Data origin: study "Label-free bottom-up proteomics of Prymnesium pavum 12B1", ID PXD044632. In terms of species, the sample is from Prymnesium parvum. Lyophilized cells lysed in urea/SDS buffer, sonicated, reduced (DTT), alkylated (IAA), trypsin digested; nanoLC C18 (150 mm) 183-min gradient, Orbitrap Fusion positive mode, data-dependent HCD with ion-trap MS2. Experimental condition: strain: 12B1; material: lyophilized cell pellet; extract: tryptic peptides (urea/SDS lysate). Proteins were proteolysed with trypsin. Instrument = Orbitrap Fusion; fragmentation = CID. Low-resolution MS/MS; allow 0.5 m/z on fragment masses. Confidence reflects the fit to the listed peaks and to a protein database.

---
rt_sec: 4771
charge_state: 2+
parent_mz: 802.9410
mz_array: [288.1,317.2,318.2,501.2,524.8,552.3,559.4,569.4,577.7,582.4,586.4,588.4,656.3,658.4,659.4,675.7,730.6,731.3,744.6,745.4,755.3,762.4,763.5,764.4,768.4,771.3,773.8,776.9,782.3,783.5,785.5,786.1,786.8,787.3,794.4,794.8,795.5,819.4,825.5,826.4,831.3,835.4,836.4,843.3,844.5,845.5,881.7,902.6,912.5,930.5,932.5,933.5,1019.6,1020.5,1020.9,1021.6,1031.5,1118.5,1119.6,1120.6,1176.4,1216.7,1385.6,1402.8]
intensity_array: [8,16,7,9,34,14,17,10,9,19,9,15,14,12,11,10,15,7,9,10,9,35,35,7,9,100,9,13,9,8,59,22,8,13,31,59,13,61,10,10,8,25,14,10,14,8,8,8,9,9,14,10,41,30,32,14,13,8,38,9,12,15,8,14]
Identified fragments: {"y3": 317.2, "y6": 588.4, "y8": 762.4, "y10": 932.5, "y11": 1019.6, "y12": 1118.5, "b6": 586.4, "b9": 843.3, "b10": 930.5, "y8-17": 745.4, "b6-17": 569.4, "b7-17": 656.3, "b9-18": 825.5, "b9-17": 826.4, "b10-18": 912.5, "a10": 902.6, "y7-17 or y14-18^2+": 658.4, "precursor-17^2+": 794.8, "y10 iso1": 933.5, "y11 iso1": 1020.5}
Candidate: IGTSQVSGLSSSAILGK - 99%
Chemical formula: C68H121N19O25; Monoisotopic mass: 1603.8781 Da; Share of listed intensity explained: 30%; Cleavages seen: 7 of 16; Source protein: Integrin alpha-2 domain-containing protein (AB1Y20_021320, A0AB34JL81); Residues: 229-245; Protein's organism: Prymnesium parvum; Precursor neutral mass: 1603.867 Da; Residues whose order the peaks leave open: I1-Q5, G8-L9, S12-I14, L15-K17